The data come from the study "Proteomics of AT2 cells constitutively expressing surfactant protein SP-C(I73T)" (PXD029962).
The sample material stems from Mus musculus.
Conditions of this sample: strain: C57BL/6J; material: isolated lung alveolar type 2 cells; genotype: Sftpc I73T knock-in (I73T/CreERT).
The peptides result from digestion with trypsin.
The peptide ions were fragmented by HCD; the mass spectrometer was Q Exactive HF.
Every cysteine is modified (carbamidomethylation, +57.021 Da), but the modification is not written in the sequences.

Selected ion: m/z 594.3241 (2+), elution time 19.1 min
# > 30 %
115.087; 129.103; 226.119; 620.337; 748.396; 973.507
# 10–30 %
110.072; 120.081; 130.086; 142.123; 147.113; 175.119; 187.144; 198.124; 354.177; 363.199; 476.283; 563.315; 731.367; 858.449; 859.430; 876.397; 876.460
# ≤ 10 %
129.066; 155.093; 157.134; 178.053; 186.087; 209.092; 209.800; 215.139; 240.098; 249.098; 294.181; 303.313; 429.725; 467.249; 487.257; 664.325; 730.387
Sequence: ITPQQGSISTR, almost certain
Error: +2.6 ppm; Backbone bonds with an ion: 8 of 10; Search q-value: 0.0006; Protein: Isoform 3 of Sperm-associated antigen 16 protein (Spag16, Q8K450-3); Species: Mus musculus; Residues whose order the peaks leave open: I1-T2, S9-T10
Peaks accounted for: 175.119 y1+, 363.199 y3+, 476.283 y4+, 563.315 y5+, 620.337 y6+, 748.396 y7+, 876.460 y8+, 973.507 y9+, 487.257 y9++, 215.139 b2+, 730.387 y7-H2O+, 731.367 y7-NH3+, 858.449 y8-H2O+, 859.430 y8-NH3+, 429.725 y8-H2O++, 294.181 b3-H2O+, 187.144 a2+, 186.087 int(QG), 198.124 int(PQ-CO), 226.119 int(PQ), 354.177 int(PQQ)